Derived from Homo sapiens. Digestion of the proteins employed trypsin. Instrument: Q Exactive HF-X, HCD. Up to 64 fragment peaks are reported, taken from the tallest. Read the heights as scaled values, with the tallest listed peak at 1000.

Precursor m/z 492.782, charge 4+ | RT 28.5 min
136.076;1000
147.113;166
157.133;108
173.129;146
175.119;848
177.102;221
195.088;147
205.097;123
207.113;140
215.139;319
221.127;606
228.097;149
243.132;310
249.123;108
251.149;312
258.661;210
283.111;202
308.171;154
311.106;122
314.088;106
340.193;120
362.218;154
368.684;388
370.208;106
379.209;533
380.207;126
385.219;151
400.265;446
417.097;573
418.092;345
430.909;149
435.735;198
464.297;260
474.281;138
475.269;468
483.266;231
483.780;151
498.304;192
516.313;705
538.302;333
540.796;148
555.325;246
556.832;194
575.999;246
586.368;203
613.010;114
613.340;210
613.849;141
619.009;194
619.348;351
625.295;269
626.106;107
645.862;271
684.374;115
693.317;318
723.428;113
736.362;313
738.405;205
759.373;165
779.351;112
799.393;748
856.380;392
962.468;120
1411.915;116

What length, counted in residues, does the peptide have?
The peptide has 17 residues.

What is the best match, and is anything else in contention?
IELHGKPIEVEHSVPKR (99%)

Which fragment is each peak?
y1 (175.119) | a2 (215.139) | b2 (243.132) | int(LHG) (308.171) | y6++ (362.218) | y3 (400.265) | y11+++ (430.909) | b4-H2O (475.269) | y14+++ (538.302) | y9++ (540.796) | y15+++ (575.999) | y5 (586.368) | y16+++ (619.009) | y16+++ isotope (619.348) | y11++ (645.862) | y6 (723.428)

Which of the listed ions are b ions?
b2.

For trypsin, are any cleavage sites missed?
1 altogether: after K16.